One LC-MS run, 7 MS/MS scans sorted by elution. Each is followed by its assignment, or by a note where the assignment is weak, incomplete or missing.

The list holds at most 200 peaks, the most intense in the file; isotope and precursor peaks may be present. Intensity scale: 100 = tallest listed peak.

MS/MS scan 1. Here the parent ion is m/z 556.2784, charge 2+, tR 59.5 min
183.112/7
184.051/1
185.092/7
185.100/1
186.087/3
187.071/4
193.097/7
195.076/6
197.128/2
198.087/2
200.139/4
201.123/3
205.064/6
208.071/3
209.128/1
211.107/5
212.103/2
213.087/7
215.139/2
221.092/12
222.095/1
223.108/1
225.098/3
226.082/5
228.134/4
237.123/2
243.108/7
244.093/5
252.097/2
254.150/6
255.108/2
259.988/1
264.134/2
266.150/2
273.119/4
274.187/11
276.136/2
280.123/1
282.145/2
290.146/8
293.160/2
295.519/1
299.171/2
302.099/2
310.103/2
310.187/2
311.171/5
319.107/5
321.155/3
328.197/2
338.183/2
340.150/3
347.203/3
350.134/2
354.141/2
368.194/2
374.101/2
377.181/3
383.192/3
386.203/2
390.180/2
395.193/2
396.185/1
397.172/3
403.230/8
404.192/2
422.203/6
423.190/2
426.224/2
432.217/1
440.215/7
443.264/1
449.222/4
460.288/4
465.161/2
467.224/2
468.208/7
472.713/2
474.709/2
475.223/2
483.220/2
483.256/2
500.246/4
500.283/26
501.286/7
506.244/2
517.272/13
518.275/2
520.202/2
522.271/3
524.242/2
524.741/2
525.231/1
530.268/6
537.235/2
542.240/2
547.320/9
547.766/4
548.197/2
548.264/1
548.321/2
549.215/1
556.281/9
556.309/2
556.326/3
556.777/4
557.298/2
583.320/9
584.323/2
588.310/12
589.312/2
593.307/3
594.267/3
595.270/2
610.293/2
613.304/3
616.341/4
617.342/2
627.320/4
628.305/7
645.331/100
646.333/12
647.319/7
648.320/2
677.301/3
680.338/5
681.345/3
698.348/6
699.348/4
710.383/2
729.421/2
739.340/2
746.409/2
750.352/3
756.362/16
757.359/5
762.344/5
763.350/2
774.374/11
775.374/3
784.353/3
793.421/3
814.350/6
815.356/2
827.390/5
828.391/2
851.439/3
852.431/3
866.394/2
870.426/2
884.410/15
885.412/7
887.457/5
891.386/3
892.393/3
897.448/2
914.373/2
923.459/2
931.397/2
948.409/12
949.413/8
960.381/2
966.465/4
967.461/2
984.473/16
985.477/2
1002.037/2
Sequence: not identified

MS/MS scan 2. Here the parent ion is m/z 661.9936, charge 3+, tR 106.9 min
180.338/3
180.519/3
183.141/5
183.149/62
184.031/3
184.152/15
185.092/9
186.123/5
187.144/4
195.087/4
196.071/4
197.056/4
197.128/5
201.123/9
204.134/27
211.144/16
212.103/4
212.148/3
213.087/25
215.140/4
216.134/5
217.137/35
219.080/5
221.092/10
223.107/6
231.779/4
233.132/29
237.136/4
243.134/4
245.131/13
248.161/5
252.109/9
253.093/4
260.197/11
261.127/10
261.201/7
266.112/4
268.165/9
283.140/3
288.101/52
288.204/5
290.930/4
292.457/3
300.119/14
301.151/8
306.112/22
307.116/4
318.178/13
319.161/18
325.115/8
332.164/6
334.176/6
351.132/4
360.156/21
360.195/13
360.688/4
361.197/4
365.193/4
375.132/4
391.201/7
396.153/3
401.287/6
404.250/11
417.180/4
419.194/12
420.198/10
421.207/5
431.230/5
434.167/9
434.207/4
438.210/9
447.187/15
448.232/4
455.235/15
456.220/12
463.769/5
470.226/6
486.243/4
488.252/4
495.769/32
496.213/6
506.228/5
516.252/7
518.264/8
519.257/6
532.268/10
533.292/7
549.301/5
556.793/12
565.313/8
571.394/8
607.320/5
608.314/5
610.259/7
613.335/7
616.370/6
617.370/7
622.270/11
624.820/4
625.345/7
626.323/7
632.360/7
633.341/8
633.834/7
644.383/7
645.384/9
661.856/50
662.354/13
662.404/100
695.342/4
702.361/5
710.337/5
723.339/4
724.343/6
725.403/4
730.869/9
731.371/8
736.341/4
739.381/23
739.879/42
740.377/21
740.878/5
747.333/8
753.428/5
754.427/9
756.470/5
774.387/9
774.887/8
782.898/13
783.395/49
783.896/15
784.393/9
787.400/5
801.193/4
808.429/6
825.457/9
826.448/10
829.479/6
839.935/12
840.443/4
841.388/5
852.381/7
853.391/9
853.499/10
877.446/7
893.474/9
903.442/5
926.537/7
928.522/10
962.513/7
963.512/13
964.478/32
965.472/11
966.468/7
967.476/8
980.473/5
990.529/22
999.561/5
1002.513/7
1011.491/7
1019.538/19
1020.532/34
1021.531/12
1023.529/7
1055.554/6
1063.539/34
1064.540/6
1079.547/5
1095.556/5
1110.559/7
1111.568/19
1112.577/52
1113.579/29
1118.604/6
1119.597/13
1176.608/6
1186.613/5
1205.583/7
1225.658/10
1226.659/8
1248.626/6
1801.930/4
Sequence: SSMISPDFVGHTVAVHN[Deamidated]GK [85%]
Interpreted peaks: 288.101: b3-18; 783.395: y15(2+); 739.879: y14(2+); 1020.532: y10; 204.134: y2; 306.112: b3; 740.377: y14(2+) isotope; 360.156: PDF internal; 319.161: y3; 447.187: SPDF internal; 783.896: y15(2+) isotope; 300.119: SPD internal; 963.512: y9; 1119.597: y11; 839.935: y16(2+); 419.194: b4; 456.220: y4; 1021.531: y10 isotope; 826.448: y8; 438.210: y4-18; 774.387: y15-18(2+); 784.393: y15(2+) 2nd isotope; 730.869: y14-18(2+); 301.151: y3-18; 731.371: y14-18(2+) isotope; 774.887: y15-18(2+) isotope; 391.201: a4; 626.323: y6; 1002.513: y10-18; 633.834: y12(2+); 808.429: y8-18; 1248.626: y12-18; 332.164: SMI internal; 186.123: y2-18; 506.228: b5; 740.878: y14(2+) 2nd isotope; 840.443: y16(2+) isotope; 624.820: y12-18(2+); 307.116: b3 isotope; 725.403: y7

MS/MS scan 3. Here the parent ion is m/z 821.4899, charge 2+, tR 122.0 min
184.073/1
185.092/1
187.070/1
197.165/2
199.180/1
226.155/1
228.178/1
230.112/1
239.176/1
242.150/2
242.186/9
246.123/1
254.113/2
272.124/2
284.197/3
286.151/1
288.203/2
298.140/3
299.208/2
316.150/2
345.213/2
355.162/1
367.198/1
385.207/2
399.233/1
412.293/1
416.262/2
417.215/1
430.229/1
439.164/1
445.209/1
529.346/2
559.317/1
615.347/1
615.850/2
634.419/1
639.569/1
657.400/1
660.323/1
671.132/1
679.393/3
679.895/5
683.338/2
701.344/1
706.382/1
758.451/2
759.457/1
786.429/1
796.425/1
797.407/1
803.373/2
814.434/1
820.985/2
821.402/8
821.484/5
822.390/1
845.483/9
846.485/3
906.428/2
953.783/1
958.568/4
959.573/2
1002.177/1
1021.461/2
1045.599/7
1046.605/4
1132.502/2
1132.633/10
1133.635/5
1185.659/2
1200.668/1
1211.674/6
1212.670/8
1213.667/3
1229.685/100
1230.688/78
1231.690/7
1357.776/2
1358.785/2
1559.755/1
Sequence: LGLKPSSISTQILQR as its M+1 isotope [99%]
Interpreted peaks: 1229.685: y11; 1230.688: y11 isotope; 1132.633: y10; 845.483: y7; 242.186: LK internal; 1212.670: y11-18 isotope; 1045.599: y9; 1231.690: y11 2nd isotope; 1211.674: y11-18; 821.484: prec(2+) isotope; 1133.635: y10 isotope; 679.895: y12(2+) isotope; 1046.605: y9 isotope; 958.568: y8; 1213.667: y11-18 2nd isotope; 679.393: y12(2+); 846.485: y7 isotope; 284.197: b3; 820.985: prec(2+); 299.208: GLK internal; 385.207: PSSI internal; 254.113: PSS-18 internal; 416.262: y3; 959.573: y8 isotope; 1357.776: y12; 758.451: y6; 615.850: y11(2+) isotope; 242.150: QI internal; 1358.785: y12 isotope; 529.346: y4; 272.124: PSS internal; 286.151: y2-17; 226.155: KP internal; 615.347: y11(2+); 399.233: y3-17; 759.457: y6 isotope; 412.293: b4; 430.229: ISTQ internal; 657.400: y5; 185.092: PS internal; 230.112: TQ internal

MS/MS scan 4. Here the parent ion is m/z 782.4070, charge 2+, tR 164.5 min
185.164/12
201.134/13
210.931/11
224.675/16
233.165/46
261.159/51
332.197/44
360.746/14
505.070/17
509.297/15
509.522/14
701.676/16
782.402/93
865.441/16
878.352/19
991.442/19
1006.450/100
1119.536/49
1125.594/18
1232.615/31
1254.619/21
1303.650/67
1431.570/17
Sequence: FLAIIPYVADEYK and a sodium ion in place of a proton (+21.982 Da), position not fixed by the fragments [90%]
Interpreted peaks: 1006.450: y8; 782.402: prec(2+); 1303.650: y11; 261.159: b2; 1119.536: y9; 233.165: a2; 332.197: b3; 1232.615: y10; 1125.594: b10

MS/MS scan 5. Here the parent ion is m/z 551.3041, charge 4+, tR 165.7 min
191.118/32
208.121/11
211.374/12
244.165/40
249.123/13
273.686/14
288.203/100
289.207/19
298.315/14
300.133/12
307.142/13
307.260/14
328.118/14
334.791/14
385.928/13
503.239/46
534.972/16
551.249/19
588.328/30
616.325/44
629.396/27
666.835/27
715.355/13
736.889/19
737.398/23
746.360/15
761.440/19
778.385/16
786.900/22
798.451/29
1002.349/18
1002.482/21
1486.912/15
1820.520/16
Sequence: RMSQLLSM[Oxidation]RPDLQILDIR as its M+1 isotope [90%]
Interpreted peaks: 288.203: y2; 503.239: b4; 616.325: b5; 588.328: a5; 629.396: y5; 786.900: b13(2+); 289.207: y2 isotope; 778.385: b13-17(2+)

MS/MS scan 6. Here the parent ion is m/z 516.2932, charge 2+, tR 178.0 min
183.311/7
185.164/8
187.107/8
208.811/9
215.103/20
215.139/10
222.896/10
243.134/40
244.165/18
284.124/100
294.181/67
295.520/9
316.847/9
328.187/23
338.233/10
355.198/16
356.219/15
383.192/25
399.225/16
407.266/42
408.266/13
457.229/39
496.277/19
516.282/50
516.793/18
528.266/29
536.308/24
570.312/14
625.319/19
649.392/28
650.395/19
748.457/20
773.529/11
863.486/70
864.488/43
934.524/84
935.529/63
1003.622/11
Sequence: PADVLELFK [99%]
Interpreted peaks: 284.124: b3; 934.524: y8; 863.486: y7; 294.181: y2; 935.529: y8 isotope; 864.488: y7 isotope; 407.266: y3; 243.134: LE internal; 457.229: DVLE internal; 649.392: y5; 383.192: b4; 536.308: y4; 328.187: DVL internal; 748.457: y6; 215.103: DV internal; 650.395: y5 isotope; 625.319: b6; 496.277: b5; 399.225: ADVL internal; 355.198: a4; 356.219: LEL internal; 408.266: y3 isotope; 215.139: LE-28 internal; 187.107: DV-28 internal

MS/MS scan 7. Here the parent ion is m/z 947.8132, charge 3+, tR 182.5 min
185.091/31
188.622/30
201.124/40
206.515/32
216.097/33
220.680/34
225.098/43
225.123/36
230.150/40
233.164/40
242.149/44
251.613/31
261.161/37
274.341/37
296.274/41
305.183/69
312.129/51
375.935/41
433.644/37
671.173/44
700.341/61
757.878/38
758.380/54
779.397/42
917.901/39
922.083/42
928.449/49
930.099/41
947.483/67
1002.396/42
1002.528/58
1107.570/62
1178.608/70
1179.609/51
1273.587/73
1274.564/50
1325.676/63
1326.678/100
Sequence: LQSSHFLDEDTKLFASQLETMLSAK as its M+2 isotope [90%]
Interpreted peaks: 1326.678: y12 isotope; 1178.608: y11; 305.183: y3; 1325.676: y12; 1107.570: y10; 700.341: b6; 1002.528: y9-18; 758.380: b13(2+) isotope; 1179.609: y11 isotope; 312.129: SSH internal; 928.449: b8; 242.149: b2; 225.098: SH internal; 779.397: y7; 233.164: FL-28 internal; 201.124: y2-17; 230.150: TK internal; 757.878: b13(2+); 261.161: FL internal; 225.123: b2-17; 216.097: QS internal

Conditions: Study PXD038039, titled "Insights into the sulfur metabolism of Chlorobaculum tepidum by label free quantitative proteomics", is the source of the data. Source organism: Chlorobaculum tepidum TLS. Recorded for this sample: material: whole cell lysate; time: 40 hours post incubation. Protein cleavage by trypsin. The technique used to fragment the peptides was HCD.